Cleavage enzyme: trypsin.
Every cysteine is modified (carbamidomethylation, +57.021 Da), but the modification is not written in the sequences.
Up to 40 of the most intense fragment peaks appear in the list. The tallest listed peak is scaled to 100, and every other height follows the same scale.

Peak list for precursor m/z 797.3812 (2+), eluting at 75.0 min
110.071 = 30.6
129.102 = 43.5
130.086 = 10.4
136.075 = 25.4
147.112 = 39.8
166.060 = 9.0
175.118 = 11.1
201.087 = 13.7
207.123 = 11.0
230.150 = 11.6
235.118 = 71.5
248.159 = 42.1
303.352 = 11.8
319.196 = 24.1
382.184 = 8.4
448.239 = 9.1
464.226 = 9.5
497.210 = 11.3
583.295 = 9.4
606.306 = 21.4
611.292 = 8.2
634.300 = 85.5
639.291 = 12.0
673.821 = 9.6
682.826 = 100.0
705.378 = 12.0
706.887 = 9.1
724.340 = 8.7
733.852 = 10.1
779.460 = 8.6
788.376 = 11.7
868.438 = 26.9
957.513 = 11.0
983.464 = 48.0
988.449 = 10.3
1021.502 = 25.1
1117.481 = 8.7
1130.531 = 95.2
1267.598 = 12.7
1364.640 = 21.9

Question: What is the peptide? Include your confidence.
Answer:
1. GATPHFDYVSAEATK (confident, 99%)

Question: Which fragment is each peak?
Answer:
110.071 → imm H
129.102 → y1-H2O
130.086 → y1-NH3
136.075 → imm Y
147.112 → y1
201.087 → int(AE)
207.123 → int(PH-CO)
230.150 → y2-H2O
235.118 → int(PH)
248.159 → y2
319.196 → y3
382.184 → int(PHF)
448.239 → y4
464.226 → b5
497.210 → int(PHFD)
583.295 → a6
606.306 → y6
611.292 → b6
634.300 → y11^2
673.821 → y12-H2O^2
682.826 → y12^2
705.378 → y7
788.376 → precursor-H2O^2
868.438 → y8
983.464 → y9
988.449 → b9
1130.531 → y10
1267.598 → y11
1364.640 → y12

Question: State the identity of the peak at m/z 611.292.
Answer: The peak at m/z 611.292 is b6: the first 6 residues (GATPHF), charge 1+.

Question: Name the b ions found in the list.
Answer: b5, b6 and b9.